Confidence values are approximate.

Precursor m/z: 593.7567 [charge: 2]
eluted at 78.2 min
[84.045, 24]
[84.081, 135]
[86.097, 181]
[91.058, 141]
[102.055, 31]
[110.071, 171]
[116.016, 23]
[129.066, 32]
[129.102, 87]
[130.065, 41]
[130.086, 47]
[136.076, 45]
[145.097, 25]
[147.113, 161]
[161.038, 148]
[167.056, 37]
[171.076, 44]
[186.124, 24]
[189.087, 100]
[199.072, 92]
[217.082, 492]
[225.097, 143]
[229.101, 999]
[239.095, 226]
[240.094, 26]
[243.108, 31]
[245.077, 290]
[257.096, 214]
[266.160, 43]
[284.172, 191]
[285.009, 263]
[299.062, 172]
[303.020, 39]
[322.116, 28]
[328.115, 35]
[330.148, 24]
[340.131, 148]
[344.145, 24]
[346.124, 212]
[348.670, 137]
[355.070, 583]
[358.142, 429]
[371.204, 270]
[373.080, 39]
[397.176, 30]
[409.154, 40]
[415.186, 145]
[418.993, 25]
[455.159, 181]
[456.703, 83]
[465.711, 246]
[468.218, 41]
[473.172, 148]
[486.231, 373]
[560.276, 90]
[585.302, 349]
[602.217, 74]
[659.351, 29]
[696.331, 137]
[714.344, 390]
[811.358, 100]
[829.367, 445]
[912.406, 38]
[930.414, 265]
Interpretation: C[Pyro-carbamidomethyl]ITDEVDSHK
Conf.: 75%
Alternative assignments: none in contention
Ions assigned:
ion	m/z
y1	147.113
y2	284.172
y3	371.204
y4	486.231
y5	585.302
y6	714.344
y7	829.367
y7++	415.186
y8	930.414
y8++	465.711
b2	257.096
b3	358.142
b4	473.172
b5	602.217
y1-H2O	129.102
y1-NH3	130.086
y2-H2O	266.160
y4-H2O	468.218
y6-H2O	696.331
y6-H2O++	348.670
y7-H2O	811.358
y8-H2O	912.406
y8-H2O++	456.703
b3-H2O	340.131
b4-H2O	455.159
a1	116.016
a2	229.101
a3	330.148
internal TD-CO	189.087
internal TD-H2O	199.072
internal TD	217.082
internal SH	225.097
internal DE	245.077
internal TDE-H2O	328.115
internal DEV	344.145
internal TDE	346.124
Imm-E-H2O	84.045
Imm-K-NH3	84.081
Imm-L/I	86.097
Imm-E	102.055
Imm-H	110.071

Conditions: Source species: Caenorhabditis elegans. Sample conditions: material: whole animals, neuronal proteins labelled by TurboID; genotype: pkc-1(nj3) loss of function; pan-neuronal TurboID; time: young adult; extract: streptavidin-enriched proteins, total peptides. Digested with trypsin. The instrument was Q Exactive HF, and the fragmentation method was HCD.